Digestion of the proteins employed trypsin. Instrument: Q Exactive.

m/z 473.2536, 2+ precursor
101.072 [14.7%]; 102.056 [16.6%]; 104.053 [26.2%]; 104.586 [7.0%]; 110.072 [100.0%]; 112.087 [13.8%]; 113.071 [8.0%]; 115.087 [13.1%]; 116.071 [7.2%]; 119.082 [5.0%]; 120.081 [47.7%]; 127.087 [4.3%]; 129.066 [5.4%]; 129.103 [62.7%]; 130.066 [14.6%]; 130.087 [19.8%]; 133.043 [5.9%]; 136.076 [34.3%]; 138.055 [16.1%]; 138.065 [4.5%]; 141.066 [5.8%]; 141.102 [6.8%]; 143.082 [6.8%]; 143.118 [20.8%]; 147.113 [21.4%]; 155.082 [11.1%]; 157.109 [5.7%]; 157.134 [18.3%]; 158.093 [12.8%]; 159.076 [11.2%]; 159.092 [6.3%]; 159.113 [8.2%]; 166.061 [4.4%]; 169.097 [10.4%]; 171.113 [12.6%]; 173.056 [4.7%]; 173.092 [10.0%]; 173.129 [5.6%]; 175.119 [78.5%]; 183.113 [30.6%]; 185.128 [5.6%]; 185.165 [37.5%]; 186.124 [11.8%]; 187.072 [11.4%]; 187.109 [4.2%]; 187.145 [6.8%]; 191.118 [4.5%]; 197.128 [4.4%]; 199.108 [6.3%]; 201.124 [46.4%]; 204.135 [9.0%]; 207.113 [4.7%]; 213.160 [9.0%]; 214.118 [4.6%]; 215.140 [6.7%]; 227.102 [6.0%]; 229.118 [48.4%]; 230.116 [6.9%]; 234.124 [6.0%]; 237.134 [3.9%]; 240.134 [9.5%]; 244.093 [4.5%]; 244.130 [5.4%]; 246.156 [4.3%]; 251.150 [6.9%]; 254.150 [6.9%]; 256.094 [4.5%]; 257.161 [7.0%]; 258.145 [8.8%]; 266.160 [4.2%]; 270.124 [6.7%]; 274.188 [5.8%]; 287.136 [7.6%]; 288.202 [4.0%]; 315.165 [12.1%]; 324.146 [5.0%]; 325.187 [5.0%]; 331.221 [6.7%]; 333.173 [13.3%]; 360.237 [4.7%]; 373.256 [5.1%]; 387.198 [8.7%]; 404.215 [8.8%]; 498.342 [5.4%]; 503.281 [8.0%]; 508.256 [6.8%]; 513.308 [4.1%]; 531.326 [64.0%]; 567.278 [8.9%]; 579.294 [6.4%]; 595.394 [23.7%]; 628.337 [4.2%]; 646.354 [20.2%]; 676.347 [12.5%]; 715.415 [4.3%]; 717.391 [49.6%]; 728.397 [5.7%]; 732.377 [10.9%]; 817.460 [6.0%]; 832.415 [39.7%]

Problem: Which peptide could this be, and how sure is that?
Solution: {"LDADGTVVR": 0.99}

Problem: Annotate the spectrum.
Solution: 112.087 -> Imm-R-NH3, 157.109 -> y1-H2O, 158.093 -> y1-NH3, 175.119 -> y1, 201.124 -> a2, 229.118 -> b2, 240.134 -> internal-GTV-H2O, 244.093 -> internal-ADG, 257.161 -> y2-NH3, 258.145 -> internal-GTV, 274.188 -> y2, 315.165 -> y6-NH3++, 373.256 -> y3, 531.326 -> y5, 628.337 -> y6-H2O, 646.354 -> y6, 717.391 -> y7, 832.415 -> y8

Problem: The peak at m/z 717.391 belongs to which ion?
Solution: It is y7 at m/z 717.391: the last 7 residues (ADGTVVR), charge 1+.

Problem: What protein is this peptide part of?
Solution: Hydantoinase B/oxoprolinase (L490_2794, A0ABR4RJK1), residues 129 to 137.

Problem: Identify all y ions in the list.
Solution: y1, y2, y3, y5, y6, y7 and y8.